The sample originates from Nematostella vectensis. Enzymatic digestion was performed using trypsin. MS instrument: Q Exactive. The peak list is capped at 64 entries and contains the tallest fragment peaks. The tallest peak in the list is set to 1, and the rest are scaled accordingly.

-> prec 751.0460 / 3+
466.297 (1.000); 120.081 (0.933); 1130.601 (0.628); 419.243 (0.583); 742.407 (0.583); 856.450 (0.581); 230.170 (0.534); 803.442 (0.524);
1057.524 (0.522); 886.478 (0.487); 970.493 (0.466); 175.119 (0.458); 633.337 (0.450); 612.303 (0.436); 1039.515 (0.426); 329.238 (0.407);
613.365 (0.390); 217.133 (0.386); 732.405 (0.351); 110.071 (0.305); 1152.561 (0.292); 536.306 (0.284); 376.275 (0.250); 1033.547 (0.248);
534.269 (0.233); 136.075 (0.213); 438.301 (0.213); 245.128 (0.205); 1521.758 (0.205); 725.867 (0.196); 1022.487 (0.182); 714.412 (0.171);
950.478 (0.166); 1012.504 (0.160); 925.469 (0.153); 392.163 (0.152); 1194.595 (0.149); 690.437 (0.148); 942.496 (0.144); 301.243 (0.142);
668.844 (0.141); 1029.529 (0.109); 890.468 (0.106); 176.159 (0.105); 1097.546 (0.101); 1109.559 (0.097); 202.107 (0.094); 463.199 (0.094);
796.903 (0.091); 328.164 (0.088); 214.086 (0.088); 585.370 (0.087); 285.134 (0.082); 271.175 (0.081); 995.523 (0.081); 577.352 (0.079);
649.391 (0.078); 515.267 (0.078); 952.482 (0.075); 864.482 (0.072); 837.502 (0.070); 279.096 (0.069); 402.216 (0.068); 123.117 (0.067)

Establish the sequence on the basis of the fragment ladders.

Neutral mass 2250.116 Da (precursor m/z 751.0460, 3+).

y ladder, starting at 19.018 for water plus a proton, read from the C-terminus:
y1 175.119: +156.101 = R
y3 419.243: +244.124 = tentatively F + P, or L/I + M, order unknown
y4 534.269: +115.026 = D
y5 633.337: +99.068 = V
y6 732.405: +99.068 = V
y7 803.442: +71.037 = A
y8 950.478: +147.036 = M(+15.99)
y9 1097.546: +147.068 = F
y10 1194.595: +97.049 = P
Last y -> MH+ (whole peptide): 1056.53 = a gap of unknown composition

b series read N-terminus first; origin at a proton (1.007):
b1 329.238: +328.231 = V with the terminal +229.16
b2 466.297: +137.059 = H
b3 613.365: +147.068 = F
b4 742.407: +129.042 = E
b5 856.450: +114.043 = N
b6 970.493: +114.043 = N
b7 1057.524: +87.031 = S

Combined: [+229.1629]-VHFENNSPFM[+15.9949]AVVD[gap 244.124]R. These steps give only the mass of each gap.

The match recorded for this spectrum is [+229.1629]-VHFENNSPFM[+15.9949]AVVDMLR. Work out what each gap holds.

Gap 244.124 -> ML (244.125)
Peptide mass: 2250.113 Da (calculated).

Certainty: very high, 99%
Fragment matches:
466.297: b2
120.081: F immonium
1130.601: y10-CH4SO
419.243: y3
742.407: b4
856.450: b5
230.170: tag ion
803.442: y7
1057.524: b7
886.478: y8-CH4SO
970.493: b6
175.119: y1
633.337: y5
1039.515: b7-H2O
329.238: b1
613.365: b3
217.133: int PF-CO
732.405: y6
110.071: H immonium
1033.547: y9-CH4SO
534.269: y4
438.301: a2
245.128: int PF
714.412: a4
950.478: y8
392.163: int PFM[+15.9949]
1194.595: y10
942.496: a6
301.243: a1
1029.529: a7
1097.546: y9
463.199: int PFM[+15.9949]A
585.370: a3
285.134: int HF
271.175: y2-NH3
952.482: b6-H2O
402.216: y3-NH3